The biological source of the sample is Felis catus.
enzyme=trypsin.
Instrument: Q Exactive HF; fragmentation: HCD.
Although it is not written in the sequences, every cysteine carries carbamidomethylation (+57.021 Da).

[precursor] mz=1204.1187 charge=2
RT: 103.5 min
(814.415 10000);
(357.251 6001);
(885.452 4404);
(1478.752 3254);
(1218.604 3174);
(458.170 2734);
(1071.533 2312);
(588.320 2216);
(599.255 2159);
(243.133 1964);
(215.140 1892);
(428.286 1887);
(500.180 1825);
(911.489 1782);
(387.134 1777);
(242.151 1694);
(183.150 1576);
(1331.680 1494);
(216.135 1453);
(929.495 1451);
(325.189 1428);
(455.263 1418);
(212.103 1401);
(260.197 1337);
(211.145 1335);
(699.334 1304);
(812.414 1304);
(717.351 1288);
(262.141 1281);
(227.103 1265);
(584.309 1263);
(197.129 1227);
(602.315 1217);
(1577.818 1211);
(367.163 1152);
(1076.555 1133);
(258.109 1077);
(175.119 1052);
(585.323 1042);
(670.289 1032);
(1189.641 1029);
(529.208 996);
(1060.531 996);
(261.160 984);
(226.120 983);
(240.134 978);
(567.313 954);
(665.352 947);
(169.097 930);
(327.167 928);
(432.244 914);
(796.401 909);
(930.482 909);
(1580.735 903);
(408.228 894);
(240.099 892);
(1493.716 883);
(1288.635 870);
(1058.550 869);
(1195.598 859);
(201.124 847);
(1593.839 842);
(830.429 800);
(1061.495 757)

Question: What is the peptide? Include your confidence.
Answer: ESKKEDLVFIFWAPECAPLK
Probability correct: 99%

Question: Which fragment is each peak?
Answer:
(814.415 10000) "y7";
(357.251 6001) "y3";
(885.452 4404) "y8";
(1478.752 3254) "y12";
(1218.604 3174) "y10";
(458.170 2734) "internal APEC";
(1071.533 2312) "y9";
(588.320 2216) "y5";
(599.255 2159) "?";
(243.133 1964) "?";
(215.140 1892) "?";
(428.286 1887) "y4";
(500.180 1825) "?";
(911.489 1782) "b8-H2O";
(387.134 1777) "internal PEC";
(242.151 1694) "?";
(183.150 1576) "internal PL-CO";
(1331.680 1494) "y11";
(216.135 1453) "internal SK";
(929.495 1451) "b8";
(325.189 1428) "?";
(455.263 1418) "b4-H2O";
(212.103 1401) "?";
(260.197 1337) "y2";
(211.145 1335) "internal PL";
(699.334 1304) "b6-H2O";
(812.414 1304) "b7-H2O";
(717.351 1288) "b6";
(262.141 1281) "?";
(227.103 1265) "internal PE";
(584.309 1263) "b5-H2O";
(197.129 1227) "?";
(602.315 1217) "b5";
(1577.818 1211) "y13";
(367.163 1152) "?";
(1076.555 1133) "b9";
(258.109 1077) "?";
(175.119 1052) "?";
(585.323 1042) "?";
(670.289 1032) "?";
(1189.641 1029) "b10";
(529.208 996) "?";
(1060.531 996) "?";
(261.160 984) "internal FI";
(226.120 983) "?";
(240.134 978) "?";
(567.313 954) "?";
(665.352 947) "?";
(169.097 930) "internal AP";
(327.167 928) "b3-H2O";
(432.244 914) "?";
(796.401 909) "y7-H2O";
(930.482 909) "?";
(1580.735 903) "?";
(408.228 894) "internal FIF";
(240.099 892) "?";
(1493.716 883) "?";
(1288.635 870) "?";
(1058.550 869) "b9-H2O";
(1195.598 859) "precursor-NH3++";
(201.124 847) "?";
(1593.839 842) "b13";
(830.429 800) "b7";
(1061.495 757) "?"
Likely also present: ELLQTELSGFLDAQKDADAVDK/2 at m/z 1203.59, with b2 243.133, y2 262.141, y4 432.244, b5 585.323, y10 1060.531, y12 1288.635